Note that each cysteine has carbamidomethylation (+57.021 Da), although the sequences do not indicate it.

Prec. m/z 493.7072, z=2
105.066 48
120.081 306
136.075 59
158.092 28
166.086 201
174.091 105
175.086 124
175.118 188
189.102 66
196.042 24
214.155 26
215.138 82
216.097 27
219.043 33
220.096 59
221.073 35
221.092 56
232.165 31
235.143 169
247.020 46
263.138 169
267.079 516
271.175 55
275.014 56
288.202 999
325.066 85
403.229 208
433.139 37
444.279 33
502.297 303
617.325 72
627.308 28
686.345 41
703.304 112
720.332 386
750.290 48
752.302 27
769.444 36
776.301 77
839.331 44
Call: EMDCYLR (fair)
Precursor neutral mass: 985.400 Da
Fragment ions: 136.075 Y immonium, 158.092 y1-NH3, 175.118 y1, 271.175 y2-NH3, 288.202 y2

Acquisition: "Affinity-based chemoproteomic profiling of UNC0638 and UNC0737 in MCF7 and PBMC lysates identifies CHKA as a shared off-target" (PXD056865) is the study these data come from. The sample originates from Homo sapiens. Experimental condition: strain: peripheral blood mononuclear cells; material: whole cell lysate; extract: affinity pull-down on immobilised UNC0965 (biotinylated UNC0638). Protease used: trypsin. Acquired on Q Exactive. Peaks come from MaxQuant's processed lists, in which most multiply charged fragments are given as 1+.